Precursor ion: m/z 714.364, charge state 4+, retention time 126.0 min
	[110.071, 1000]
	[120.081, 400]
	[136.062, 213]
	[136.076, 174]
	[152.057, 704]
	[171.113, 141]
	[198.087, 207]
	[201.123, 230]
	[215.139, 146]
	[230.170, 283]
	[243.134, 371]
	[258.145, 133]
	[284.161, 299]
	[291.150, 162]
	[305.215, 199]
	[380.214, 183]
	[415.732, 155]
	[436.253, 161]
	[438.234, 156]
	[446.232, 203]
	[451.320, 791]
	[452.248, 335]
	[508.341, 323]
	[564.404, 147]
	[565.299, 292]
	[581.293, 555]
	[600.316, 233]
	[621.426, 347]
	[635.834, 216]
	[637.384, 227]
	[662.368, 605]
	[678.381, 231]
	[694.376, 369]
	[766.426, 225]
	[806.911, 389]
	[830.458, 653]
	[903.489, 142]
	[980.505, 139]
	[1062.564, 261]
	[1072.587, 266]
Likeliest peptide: (tmtpro)-M(ox)ELQSALEEAEASLEHEEGK(tmtpro)
Match probability: 90%
Mods: a TMTpro tag on the N-terminus, oxidation on M1 and a TMTpro tag on K20
Formula: C108[13C]14H198N26[15N]4O45S
Theoretical neutral mass: 2853.4199 Da
Intensity explained: 35%
Protein: Myosin-7 (MYH7, P12883)
Residues: 1538-1557
Organism: Homo sapiens
Order not fixed by the main ion series: Q4-A6, L7-E15
Fragment matches:
	[110.071, 1000] = imm. H
	[120.081, 400] = none
	[136.062, 213] = none
	[136.076, 174] = none
	[152.057, 704] = none
	[171.113, 141] = none
	[198.087, 207] = none
	[201.123, 230] = none
	[215.139, 146] = none
	[230.170, 283] = none
	[243.134, 371] = none
	[258.145, 133] = none
	[284.161, 299] = none
	[291.150, 162] = none
	[305.215, 199] = cleaved tag
	[380.214, 183] = none
	[415.732, 155] = none
	[436.253, 161] = none
	[438.234, 156] = none
	[446.232, 203] = none
	[451.320, 791] = y1
	[452.248, 335] = b1
	[508.341, 323] = y2
	[564.404, 147] = none
	[565.299, 292] = none
	[581.293, 555] = b2
	[600.316, 233] = none
	[621.426, 347] = none
	[635.834, 216] = none
	[637.384, 227] = y3
	[662.368, 605] = none
	[678.381, 231] = none
	[694.376, 369] = b3
	[766.426, 225] = y4
	[806.911, 389] = none
	[830.458, 653] = none
	[903.489, 142] = y5
	[980.505, 139] = b6
	[1062.564, 261] = none
	[1072.587, 266] = none

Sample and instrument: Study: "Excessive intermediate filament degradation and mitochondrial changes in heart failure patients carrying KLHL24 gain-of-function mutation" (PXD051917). Origin (species): Homo sapiens. The peptides come from proteins digested with trypsin. These are HCD spectra acquired on Orbitrap Exploris 480.